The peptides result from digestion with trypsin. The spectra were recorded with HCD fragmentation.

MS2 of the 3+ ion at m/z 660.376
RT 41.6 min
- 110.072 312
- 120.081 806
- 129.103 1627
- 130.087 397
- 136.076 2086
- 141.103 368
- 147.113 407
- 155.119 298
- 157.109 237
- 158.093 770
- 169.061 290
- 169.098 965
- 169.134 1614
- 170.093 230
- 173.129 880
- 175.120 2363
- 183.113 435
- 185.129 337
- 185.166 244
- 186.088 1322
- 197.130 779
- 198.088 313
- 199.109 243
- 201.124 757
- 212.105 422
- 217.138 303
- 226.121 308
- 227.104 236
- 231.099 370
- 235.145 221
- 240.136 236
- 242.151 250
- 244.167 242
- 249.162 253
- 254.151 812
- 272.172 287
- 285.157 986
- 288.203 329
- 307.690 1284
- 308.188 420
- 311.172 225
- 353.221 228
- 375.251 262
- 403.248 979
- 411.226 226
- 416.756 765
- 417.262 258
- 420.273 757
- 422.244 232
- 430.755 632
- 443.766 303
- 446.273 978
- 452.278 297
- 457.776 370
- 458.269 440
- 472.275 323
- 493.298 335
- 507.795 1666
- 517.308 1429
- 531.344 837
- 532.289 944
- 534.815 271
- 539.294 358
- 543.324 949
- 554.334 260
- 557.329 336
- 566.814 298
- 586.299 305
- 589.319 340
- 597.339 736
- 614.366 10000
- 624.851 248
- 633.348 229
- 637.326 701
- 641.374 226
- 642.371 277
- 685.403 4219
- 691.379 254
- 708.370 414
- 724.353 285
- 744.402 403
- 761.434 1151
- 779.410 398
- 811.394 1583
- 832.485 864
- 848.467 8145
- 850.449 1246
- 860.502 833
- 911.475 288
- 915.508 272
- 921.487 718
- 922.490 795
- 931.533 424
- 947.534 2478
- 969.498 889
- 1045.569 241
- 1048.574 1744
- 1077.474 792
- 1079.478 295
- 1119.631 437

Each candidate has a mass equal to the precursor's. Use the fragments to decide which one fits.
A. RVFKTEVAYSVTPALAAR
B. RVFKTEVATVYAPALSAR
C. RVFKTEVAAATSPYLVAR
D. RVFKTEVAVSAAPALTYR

Candidate B. b and y ions matched in the spectrum: 10 for A, 16 for B, 9 for C and 9 for D.

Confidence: 99%
Assigned peaks: immonium F 120.081; immonium Y 136.076; int(AP-CO) 141.103; y1-H2O 157.109; y1-NH3 158.093; int(AP) 169.098; int(TV-CO) 173.129; y1 175.120; int(TV-H2O) 183.113; int(AL) 185.129; int(TV) 201.124; int(TE) 231.099; int(APA) 240.136; y6++ 307.690; b5-NH3++ 308.188; int(APAL) 353.221; a3 375.251; b3 403.248; b7-NH3++ 422.244; b7++ 430.755; y4 446.273; b9-H2O++ 507.795; y5 517.308; b4 531.344; b10-H2O++ 557.329; y6-NH3 597.339; y6 614.366; y7 685.403; b6-NH3 744.402; b6 761.434; y8 848.467; b7 860.502; b8 931.533; y9 947.534; y10 1048.574; y11 1119.631